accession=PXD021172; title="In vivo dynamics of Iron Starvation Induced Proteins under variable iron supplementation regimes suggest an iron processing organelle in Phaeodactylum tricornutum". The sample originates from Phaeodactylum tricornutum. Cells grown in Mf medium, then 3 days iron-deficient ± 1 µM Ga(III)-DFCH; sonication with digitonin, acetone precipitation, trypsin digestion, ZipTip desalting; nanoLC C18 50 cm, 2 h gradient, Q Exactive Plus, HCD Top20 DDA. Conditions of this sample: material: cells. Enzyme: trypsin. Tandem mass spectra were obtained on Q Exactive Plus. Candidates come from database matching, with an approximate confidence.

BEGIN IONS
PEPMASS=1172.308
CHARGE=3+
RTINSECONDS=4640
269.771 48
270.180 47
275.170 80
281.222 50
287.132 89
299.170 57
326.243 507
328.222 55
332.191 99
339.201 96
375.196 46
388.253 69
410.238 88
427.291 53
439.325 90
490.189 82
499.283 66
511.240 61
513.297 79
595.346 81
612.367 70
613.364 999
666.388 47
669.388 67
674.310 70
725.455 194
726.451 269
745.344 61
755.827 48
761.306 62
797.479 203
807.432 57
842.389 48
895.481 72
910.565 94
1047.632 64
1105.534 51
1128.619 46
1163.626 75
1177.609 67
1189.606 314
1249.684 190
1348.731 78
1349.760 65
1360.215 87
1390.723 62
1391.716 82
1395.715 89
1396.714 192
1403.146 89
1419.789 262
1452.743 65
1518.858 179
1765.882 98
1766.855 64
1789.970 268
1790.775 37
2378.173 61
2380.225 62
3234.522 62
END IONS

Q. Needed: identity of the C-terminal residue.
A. K, that is, lysine.

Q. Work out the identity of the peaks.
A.
ion	m/z
y3	275.170
y4	388.253
y6	613.364
y7	726.451
y8	797.479
y9	910.565
y10	1047.632
y12	1249.684
y14	1419.789
y15	1518.858
y18	1789.970
y18++	895.481
y23++	1189.606
y27++	1360.215
y28++	1395.715
b3	326.243
b4	439.325
b7	725.455
y5-NH3	499.283
internal VVA	270.180
internal TNA	287.132
internal AGGL	299.170
internal IIT	328.222
internal LPQ	339.201
internal ALPQ	410.238
internal VIIT	427.291
internal NPDY	490.189

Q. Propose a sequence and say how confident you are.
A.
1) IVIITNAAGGLNPDYNVGDVVAVSDHLALPQLAGK (confidence 99%)

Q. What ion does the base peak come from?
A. The peak at m/z 613.364 is the ion y6, which here means the last 6 residues (PQLAGK), charge 1+.